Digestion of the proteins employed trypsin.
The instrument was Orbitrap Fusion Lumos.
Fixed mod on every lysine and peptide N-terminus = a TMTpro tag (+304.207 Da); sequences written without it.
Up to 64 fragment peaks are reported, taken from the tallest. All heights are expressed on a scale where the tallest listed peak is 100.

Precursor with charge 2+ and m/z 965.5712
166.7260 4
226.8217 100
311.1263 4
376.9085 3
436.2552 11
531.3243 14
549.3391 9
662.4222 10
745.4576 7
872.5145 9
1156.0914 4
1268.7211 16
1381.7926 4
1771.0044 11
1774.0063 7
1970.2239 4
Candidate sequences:
* MIIPALDLIDGTVVR	very likely
Modified residues: only the fixed ones | Chemical formula: C81[13C]7H153N19[15N]2O24S | Theoretical neutral mass: 1929.1294 Da | Bonds covered: 5 of 14 | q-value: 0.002 | Measured neutral mass: 1929.128 Da | Order taken from the database: P4-D7, L8-D10, G11-R15
What each peak is: 531.3243 y5, 872.5145 y8, 1268.7211 y12, 1381.7926 y13, 436.2552 b1, 549.3391 b2, 662.4222 b3